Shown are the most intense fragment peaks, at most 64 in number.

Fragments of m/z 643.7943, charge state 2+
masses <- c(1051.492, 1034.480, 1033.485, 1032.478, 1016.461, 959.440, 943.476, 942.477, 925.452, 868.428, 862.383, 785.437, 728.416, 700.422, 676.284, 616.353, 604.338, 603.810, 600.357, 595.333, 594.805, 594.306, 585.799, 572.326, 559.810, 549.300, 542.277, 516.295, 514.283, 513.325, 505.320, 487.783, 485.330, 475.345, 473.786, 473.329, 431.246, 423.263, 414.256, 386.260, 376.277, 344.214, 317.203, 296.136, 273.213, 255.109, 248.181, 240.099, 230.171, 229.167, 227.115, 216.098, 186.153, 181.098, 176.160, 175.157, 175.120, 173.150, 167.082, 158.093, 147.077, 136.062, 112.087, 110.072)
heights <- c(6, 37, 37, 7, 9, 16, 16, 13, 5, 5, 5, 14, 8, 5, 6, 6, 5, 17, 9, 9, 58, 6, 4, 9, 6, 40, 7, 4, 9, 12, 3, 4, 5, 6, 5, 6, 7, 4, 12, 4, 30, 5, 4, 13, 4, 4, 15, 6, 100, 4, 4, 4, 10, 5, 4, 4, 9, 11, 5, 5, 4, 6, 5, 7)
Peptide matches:
1. (tmt)-PSVSQGC(cam)S(ph)R (prob. 99%)
Molecular formula: C45[13C]4H85N15[15N]O20PS
Calculated monoisotopic mass: 1285.5689 Da
Mass error: +4.0 ppm
Share of listed intensity explained: 36%
Backbone bonds with an ion: 6 of 8
Organism: Mus musculus
Precursor neutral mass: 1285.574 Da
Annotated peaks: 175.120 -> y1, 414.256 -> b2, 513.325 -> b3, 600.357 -> b4, 728.416 -> b5, 785.437 -> b6, 158.093 -> y1-NH3, 676.284 -> y6-H3PO4, 862.383 -> y8-H3PO4, 386.260 -> a2, 485.330 -> a3, 700.422 -> a5, 594.805 -> parent-H3PO4 2+, 112.087 -> imm(R-NH3), 230.171 -> intact tag

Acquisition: Sampled organism(s): Mus musculus. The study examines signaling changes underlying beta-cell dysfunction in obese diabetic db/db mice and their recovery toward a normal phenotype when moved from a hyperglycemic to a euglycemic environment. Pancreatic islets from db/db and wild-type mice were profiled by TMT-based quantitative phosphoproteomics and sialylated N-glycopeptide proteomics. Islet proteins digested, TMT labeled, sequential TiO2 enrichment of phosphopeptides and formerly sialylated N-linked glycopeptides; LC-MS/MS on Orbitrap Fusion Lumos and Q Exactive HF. Sample conditions: strain: C57BL/6J; material: pancreatic islets.